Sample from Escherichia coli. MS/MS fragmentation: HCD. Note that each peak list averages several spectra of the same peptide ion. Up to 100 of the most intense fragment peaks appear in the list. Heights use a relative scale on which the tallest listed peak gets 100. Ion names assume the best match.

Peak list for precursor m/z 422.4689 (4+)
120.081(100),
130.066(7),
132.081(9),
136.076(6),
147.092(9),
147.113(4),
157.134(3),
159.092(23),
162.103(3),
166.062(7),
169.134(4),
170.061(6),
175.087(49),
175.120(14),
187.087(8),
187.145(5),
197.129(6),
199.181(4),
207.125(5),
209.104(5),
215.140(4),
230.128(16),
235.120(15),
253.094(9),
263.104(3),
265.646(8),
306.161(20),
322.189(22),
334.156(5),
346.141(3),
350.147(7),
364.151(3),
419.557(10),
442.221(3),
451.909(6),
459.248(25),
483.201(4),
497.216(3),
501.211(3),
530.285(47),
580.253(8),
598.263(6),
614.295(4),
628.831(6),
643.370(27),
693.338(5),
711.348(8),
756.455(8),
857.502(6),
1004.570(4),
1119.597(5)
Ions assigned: 175.120 y1 +R | 322.189 y2 +F | 459.248 y3 +H | 230.128 y3++ | 530.285 y4 +A | 265.646 y4++ | 643.370 y5 +L | 756.455 y6 +L | 857.502 y7 +T | 1004.570 y8 +F | 1119.597 y9 +D | 628.831 y10++ +H | 419.557 y10+++ | 451.909 y11+++ +P | 334.156 b2 +FW | 442.221 y3-NH3 | 306.161 a2 | 187.145 int(TL-CO) | 197.129 int(TL-H2O) | 207.125 int(PH-CO) | 209.104 int(AH) | 215.140 int(TL) | 235.120 int(PH) | 253.094 int(HD) | 263.104 int(DF) | 346.141 int(DFT-H2O) | 350.147 int(PHD) | 364.151 int(DFT) | 497.216 int(PHDF) | 501.211 int(HDFT) | 598.263 int(PHDFT) | 711.348 int(PHDFTL) | 120.081 Imm-F | 159.092 Imm-W
Proposed peptide: FWPHDFTLLAHFR, confident, 99%
PTMs: none; Elemental formula: C84H111N21O17; Matched intensity: 76%; Backbone bonds with an ion: 11 of 12; Protein: Putative glucose-6-phosphate 1-epimerase (yeaD, P39173); Organism: Escherichia coli; Residues the ladder does not order: F1-W2